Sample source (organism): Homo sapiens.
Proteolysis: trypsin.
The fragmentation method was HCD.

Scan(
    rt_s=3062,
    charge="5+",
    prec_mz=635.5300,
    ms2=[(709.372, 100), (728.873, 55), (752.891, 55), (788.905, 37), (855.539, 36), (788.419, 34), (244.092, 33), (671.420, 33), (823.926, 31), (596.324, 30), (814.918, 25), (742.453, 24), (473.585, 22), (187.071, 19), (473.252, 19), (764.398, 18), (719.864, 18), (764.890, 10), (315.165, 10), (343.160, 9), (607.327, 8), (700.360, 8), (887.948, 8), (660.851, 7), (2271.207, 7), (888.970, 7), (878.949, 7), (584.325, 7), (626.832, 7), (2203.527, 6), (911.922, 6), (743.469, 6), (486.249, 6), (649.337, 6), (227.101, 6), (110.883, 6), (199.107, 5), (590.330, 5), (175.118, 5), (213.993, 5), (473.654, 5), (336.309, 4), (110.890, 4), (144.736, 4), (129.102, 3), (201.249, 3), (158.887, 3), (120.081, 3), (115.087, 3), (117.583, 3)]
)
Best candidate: AAKRLSLESEGAGEGAAASPELSALEEAFRR - 90%
Modified residues: none
Chemical formula: C134H221N41O48
Error: +0.7 ppm
Protein match: Tubulin polymerization-promoting protein (TPPP, O94811)
Location: 27-57
Organism: Homo sapiens
Stretches of unproven order: A1-A12, G13-E14, L22-R30
Assigned peaks: y12^2+ = 709.37, b15^2+ = 728.87, y13^2+ = 752.89, y14^2+ = 788.42, internal-GEG = 244.09, y15^2+ = 823.93, y10^2+ = 596.32, y15-18^2+ = 814.92, y12^3+ iso1 = 473.59, internal-EG = 187.07, y12^3+ = 473.25, b16^2+ = 764.40, b15-18^2+ = 719.86, b12^2+ = 607.33, b14^2+ = 700.36, y17^2+ = 887.95, y11^2+ = 660.85, b19^2+ = 878.95, b13-18^2+ = 626.83, b15^3+ = 486.25, internal-PE = 227.10, internal-PE-28 = 199.11, y1 = 175.12, imm. F = 120.08, a2 = 115.09